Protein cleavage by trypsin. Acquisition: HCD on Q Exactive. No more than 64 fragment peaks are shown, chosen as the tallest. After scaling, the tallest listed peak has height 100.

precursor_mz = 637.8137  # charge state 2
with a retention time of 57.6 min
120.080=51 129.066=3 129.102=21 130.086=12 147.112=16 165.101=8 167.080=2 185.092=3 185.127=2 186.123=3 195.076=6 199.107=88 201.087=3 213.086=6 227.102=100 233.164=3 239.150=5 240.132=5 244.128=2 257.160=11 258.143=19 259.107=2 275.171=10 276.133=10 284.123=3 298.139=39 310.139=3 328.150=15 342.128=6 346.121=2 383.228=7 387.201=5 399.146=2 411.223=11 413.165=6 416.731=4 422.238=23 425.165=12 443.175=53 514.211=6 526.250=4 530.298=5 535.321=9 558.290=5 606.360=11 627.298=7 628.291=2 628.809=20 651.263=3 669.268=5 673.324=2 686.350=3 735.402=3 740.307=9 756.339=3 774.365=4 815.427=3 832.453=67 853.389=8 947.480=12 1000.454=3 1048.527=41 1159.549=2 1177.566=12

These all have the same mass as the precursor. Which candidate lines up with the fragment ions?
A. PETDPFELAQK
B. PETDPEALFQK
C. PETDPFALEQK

B. Matched b and y ions stand at 12 for A, 18 for B and 12 for C.

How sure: 99%
Fragment assignments: y1 147.112 | y2 275.171 | y3 422.238 | y4 535.321 | y5 606.360 | y6 735.402 | y7 832.453 | y7++ 416.731 | y8 947.480 | y9 1048.527 | y10 1177.566 | b2 227.102 | b3 328.150 | b4 443.175 | b6 669.268 | b7 740.307 | b8 853.389 | b9 1000.454 | y1-H2O 129.102 | y1-NH3 130.086 | y2-H2O 257.160 | y2-NH3 258.143 | y7-NH3 815.427 | y10-H2O 1159.549 | b3-H2O 310.139 | b4-H2O 425.165 | b6-H2O 651.263 | a2 199.107 | precursor-H2O++ 628.809 | int(DP-CO) 185.092 | int(AL) 185.127 | int(EA) 201.087 | int(DP) 213.086 | int(FQ) 276.133 | int(PEA) 298.139 | int(DPE) 342.128 | int(ETD) 346.121 | int(PEAL) 411.223 | int(DPEA) 413.165 | int(PEALF) 558.290 | int(PEALFQ) 686.350 | imm(F) 120.080